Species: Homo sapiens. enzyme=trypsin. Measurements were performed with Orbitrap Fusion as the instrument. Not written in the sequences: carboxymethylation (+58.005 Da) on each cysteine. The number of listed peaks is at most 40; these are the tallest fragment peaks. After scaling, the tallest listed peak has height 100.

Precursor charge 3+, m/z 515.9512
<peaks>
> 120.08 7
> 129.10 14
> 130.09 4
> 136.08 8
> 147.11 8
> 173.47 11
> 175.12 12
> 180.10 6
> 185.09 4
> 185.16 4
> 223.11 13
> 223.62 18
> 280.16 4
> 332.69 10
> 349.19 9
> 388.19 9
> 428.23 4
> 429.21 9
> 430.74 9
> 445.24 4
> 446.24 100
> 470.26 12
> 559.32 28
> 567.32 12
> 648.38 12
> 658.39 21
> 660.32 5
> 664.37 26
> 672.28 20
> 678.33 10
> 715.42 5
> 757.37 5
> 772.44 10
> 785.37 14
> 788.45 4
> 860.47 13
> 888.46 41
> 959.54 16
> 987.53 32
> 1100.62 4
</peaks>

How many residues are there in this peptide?
It has 14 residues.

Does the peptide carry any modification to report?
The answer is no.

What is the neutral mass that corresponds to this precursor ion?
A neutral mass of 1544.832 Da follows from (m/z − 1.00728) × 3.

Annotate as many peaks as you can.
175.12 → y1
349.19 → y3
446.24 → y4
223.62 → y4++
559.32 → y5
280.16 → y5++
658.39 → y6
648.38 → y12++
678.33 → b6
388.19 → b7++
888.46 → b8
987.53 → b9
1100.62 → b10
428.23 → y4-H2O
429.21 → y4-NH3
660.32 → b6-H2O
757.37 → b7-H2O
223.11 → a2
860.47 → a8
959.54 → a9
185.09 → int PS
136.08 → immonium Y

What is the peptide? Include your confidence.
SYSRPSPLVLPSSR
Match confidence: 0.99